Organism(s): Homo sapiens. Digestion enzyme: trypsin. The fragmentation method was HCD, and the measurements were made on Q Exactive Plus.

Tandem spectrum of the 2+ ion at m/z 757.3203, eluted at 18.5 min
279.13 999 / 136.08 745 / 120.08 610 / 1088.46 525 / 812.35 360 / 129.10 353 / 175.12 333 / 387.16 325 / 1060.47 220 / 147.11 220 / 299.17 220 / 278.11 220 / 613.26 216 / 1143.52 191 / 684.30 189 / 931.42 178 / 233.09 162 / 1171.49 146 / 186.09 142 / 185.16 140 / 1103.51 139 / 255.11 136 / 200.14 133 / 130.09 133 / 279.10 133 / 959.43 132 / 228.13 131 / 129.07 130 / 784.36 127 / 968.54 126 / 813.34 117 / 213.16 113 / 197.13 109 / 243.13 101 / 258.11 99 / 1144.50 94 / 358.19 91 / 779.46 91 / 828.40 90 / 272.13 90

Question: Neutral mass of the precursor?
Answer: Neutral mass: 1512.626 Da; formula: (m/z − 1.00728) × 2.

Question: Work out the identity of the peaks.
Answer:
Imm-F: 120.08
Imm-Y: 136.08
b2-NH3: 255.11
b2: 272.13
y2: 279.13
b3: 387.16
b5: 613.26
b6: 684.30
a7: 784.36
b7: 812.35
b8: 959.43
a9: 1060.47
b9: 1088.46

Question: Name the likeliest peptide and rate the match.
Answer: DRDPEAQFEM(+15.99)PY (very high, 99%)

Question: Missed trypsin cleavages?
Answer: 1, C-terminal to R2.

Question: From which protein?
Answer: Protein arginine N-methyltransferase 5 (PRMT5, O14744), residues 491 to 502.

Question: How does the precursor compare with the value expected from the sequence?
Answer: Referenced to the computed m/z of 757.3168, the error is +4.6 ppm.